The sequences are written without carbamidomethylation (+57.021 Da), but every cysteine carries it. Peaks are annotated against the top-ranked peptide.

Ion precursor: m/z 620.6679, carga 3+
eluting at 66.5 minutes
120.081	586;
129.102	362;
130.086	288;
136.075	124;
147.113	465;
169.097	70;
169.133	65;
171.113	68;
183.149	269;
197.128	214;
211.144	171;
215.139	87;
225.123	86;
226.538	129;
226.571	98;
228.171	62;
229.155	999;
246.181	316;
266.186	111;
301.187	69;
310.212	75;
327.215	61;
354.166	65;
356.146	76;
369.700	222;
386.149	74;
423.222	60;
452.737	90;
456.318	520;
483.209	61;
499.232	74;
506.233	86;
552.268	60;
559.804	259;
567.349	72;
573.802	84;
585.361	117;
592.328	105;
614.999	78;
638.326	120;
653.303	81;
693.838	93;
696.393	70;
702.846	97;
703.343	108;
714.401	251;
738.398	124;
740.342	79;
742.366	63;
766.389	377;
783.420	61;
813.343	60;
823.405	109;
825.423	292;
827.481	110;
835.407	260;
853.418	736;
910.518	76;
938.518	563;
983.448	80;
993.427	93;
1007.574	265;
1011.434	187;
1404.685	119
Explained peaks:
* 147.11 = y1
* 246.18 = y2
* 456.32 = y4
* 585.36 = y5
* 714.40 = y6
* 827.48 = y7
* 910.52 = y8
* 1007.57 = y9
* 171.11 = b2
* 327.22 = b3
* 766.39 = b6
* 853.42 = b7
* 573.80 = b10 2+
* 638.33 = b11 2+
* 1404.69 = b12
* 702.85 = b12 2+
* 129.10 = y1-H2O
* 130.09 = y1-NH3
* 228.17 = y2-H2O
* 229.16 = y2-NH3
* 567.35 = y5-H2O
* 696.39 = y6-H2O
* 835.41 = b7-H2O
* 693.84 = b12-H2O 2+
* 742.37 = b13-H2O 2+
* 738.40 = a6
* 825.42 = a7
* 615.00 = prec-NH3 3+
* 169.13 = int T(-18.01)L-CO
* 183.15 = int PI-CO
* 197.13 = int T(-18.01)L
* 211.14 = int PI
* 310.21 = int PIV
* 356.15 = int EEP
* 423.22 = int PT(-18.01)LE
* 506.23 = int GRYE
* 552.27 = int PT(-18.01)LEE
* 120.08 = imm(F)
* 136.08 = imm(Y)
* 703.34 = b12 2+ M+1
Peptide call: IGRYEFSPT(-18.01)LEEPIVK - 0.90
PTMs: dehydration on T9 | Elemental formula: C87H134N20O25 | Mass error: -0.6 ppm | Matched intensity: 74% | Bonds covered: 11 of 15 | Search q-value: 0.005 | From protein: Desulfoferrodoxin ferrous iron-binding domain protein (Ferpe_0521, H9UAW6) | Precursor neutral mass: 1858.982 Da

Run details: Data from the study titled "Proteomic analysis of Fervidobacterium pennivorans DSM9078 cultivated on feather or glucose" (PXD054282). Sampled organism(s): Fervidobacterium pennivorans DSM 9078. Conditions of this sample: strain: DSM 9078; genome: CP003260. Digestion was done with trypsin. MS instrument: Orbitrap Exploris 480.